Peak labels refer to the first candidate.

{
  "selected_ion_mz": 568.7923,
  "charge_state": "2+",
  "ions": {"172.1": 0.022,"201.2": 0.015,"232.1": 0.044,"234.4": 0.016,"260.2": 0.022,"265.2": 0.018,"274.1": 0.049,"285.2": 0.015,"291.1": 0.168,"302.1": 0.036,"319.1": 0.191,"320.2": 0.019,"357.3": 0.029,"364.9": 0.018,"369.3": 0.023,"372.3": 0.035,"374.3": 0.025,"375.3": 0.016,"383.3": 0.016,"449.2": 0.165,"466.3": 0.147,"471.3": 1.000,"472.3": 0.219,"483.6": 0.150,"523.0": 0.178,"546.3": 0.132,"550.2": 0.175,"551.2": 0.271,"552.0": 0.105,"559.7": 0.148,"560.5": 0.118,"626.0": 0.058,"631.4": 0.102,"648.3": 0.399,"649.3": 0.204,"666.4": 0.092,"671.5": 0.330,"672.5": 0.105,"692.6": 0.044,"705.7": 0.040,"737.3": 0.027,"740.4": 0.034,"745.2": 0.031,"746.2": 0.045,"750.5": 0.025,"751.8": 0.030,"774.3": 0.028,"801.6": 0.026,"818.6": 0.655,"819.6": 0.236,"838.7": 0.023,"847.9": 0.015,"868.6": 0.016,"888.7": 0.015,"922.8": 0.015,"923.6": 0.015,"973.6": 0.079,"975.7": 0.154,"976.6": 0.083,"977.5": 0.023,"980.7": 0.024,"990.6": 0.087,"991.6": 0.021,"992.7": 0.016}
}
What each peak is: 260.2 (y2) | 374.3 (y3) | 471.3 (y4) | 671.5 (y6) | 818.6 (y7) | 483.6 (y8^2) | 172.1 (b1) | 319.1 (b2) | 466.3 (b3) | 666.4 (b5) | 990.6 (b8) | 357.3 (y3-NH3) | 801.6 (y7-NH3) | 302.1 (b2-NH3) | 449.2 (b3-NH3) | 648.3 (b5-H2O) | 973.6 (b8-NH3) | 472.3 (y4 M+1) | 672.5 (y6 M+1) | 819.6 (y7 M+1) | 991.6 (b8 M+1)
Best candidate: (+57.02)-NFM(+15.99)SLPNIK, 0.80
Observed mass: 1135.570 Da

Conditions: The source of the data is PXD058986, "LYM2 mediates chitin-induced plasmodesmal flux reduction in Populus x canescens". The sample comes from Populus tremula x Populus alba. Conditions of this sample: strain: INRA 717-1B4; material: leaf; extract: chitin bead affinity pull-down, SDS-PAGE gel slice in-gel tryptic digest. Cleavage enzyme: trypsin. Spectrometer: LTQ Orbitrap Velos. The fragment scans are low resolution (about ±0.5 m/z).